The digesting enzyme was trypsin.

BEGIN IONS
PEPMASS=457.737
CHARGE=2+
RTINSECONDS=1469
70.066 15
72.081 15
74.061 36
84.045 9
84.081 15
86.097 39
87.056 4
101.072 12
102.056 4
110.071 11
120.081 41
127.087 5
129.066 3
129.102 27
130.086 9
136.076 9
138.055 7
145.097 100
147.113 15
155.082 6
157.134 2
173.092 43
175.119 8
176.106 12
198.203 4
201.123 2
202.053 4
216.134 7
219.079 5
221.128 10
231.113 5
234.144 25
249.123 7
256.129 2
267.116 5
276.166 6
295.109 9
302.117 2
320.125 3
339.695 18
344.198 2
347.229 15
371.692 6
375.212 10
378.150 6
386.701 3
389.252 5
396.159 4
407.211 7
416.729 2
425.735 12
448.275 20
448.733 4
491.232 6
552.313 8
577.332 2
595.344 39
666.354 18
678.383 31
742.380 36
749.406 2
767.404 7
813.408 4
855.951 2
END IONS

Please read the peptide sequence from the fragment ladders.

The precursor's neutral mass is 913.459 Da, given m/z 457.737 and charge 2+.

y series, read from the C-terminus, starting from water plus a proton (19.018):
y1 147.113: +128.095 = K
y2 234.144: +87.031 = S
y3 347.229: +113.085 = L/I
y4 448.275: +101.046 = T
y5 595.344: +147.069 = F
y6 742.380: +147.036 = M(+15.99)
y7 813.408: +71.028 = A
Gap between the last y ion and the whole peptide (MH+): 101.06 = T

The b ladder begins at 1.007 (a proton) and is read from the N-terminus:
b2 173.092: +172.085 = perhaps A + T (order unknown)
b3 320.125: +147.033 = M(+15.99)

The matching peptide is TAM(ox)FTLSK; 913.458 Da is its calculated mass. These steps cannot tell L from I.

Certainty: firm
Fragment assignments: {"145.097": "a2", "173.092": "b2", "120.081": "imm. F", "595.344": "y5", "86.097": "imm. L/I", "74.061": "a1", "742.380": "y6", "678.383": "y6-CH4SO", "129.102": "y1-H2O", "234.144": "y2", "448.275": "y4", "339.695": "y6-CH4SO^2", "84.081": "imm. K-NH3", "147.113": "y1", "347.229": "y3", "425.735": "precursor-CH4SO^2", "221.128": "internal-FT-CO", "375.212": "y7-CH4SO^2", "130.086": "y1-NH3", "295.109": "internal-M(ox)F", "216.134": "y2-H2O", "407.211": "y7^2", "249.123": "internal-FT", "378.150": "internal-M(ox)FT-H2O", "155.082": "b2-H2O", "371.692": "y6^2", "267.116": "internal-M(ox)F-CO", "219.079": "internal-AM(ox)", "231.113": "internal-FT-H2O", "448.733": "precursor-H2O^2", "813.408": "y7", "396.159": "internal-M(ox)FT", "320.125": "b3", "577.332": "y5-H2O", "201.123": "internal-LS", "256.129": "b3-CH4SO", "302.117": "b3-H2O"}